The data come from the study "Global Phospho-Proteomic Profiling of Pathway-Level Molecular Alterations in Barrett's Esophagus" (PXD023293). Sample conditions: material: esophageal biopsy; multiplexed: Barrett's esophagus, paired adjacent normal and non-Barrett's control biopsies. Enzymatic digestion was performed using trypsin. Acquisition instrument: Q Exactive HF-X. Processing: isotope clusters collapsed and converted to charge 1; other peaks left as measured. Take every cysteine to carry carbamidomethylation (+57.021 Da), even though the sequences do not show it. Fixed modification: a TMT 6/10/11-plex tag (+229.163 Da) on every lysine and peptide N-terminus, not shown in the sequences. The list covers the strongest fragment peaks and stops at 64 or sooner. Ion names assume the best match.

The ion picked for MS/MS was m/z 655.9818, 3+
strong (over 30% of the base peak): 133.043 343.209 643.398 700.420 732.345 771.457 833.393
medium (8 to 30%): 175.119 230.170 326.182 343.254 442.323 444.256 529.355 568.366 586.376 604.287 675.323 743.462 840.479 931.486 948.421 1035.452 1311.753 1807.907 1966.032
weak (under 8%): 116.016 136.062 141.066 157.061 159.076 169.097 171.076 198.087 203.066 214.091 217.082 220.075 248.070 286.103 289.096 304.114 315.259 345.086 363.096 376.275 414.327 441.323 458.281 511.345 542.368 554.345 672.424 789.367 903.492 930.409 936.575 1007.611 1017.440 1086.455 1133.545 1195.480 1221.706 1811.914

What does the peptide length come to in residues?
The peptide is 18 residues long.

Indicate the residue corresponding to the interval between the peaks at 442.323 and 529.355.
Observed difference: 87.032. Matching residue: serine (S). Residue mass: 87.032.

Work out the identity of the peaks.
175.119 [y1 +R] | 343.209 [y3 +PA] | 444.256 [y4 +T] | 604.287 [y5 +C] | 675.323 [y6 +A] | 732.345 [y7 +G] | 833.393 [y8 +T] | 948.421 [y9 +D] | 1035.452 [y10 +S] | 1195.480 [y11 +C] | 343.254 [b1 +L] | 442.323 [b2 +V] | 529.355 [b3 +S] | 586.376 [b4 +G] | 643.398 [b5 +G] | 700.420 [b6 +G] | 771.457 [b7 +A] | 931.486 [b8 +C] | 1133.545 [b10 +SD] | 326.182 [y3-NH3] | 930.409 [y9-H2O] | 1017.440 [y10-H2O] | 511.345 [b3-H2O] | 568.366 [b4-H2O] | 315.259 [a1] | 414.327 [a2] | 672.424 [a6] | 743.462 [a7] | 903.492 [a8] | 141.066 [internal TG-H2O] | 159.076 [internal TG] | 169.097 [internal PA] | 203.066 [internal SD] | 217.082 [internal DT] | 220.075 [internal CS-CO] | 248.070 [internal CS] | 286.103 [internal SDT-H2O] | 289.096 [internal GAC] | 304.114 [internal SDT] | 345.086 [internal CSD-H2O] | 363.096 [internal CSD] | 133.043 [C(cam) immonium] | 230.170 [cleaved tag]

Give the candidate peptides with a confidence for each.
LVSGGGACSDTGACTPAR (prob. 99%)

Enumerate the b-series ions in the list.
b1, b2, b3, b4, b5, b6, b7, b8 and b10.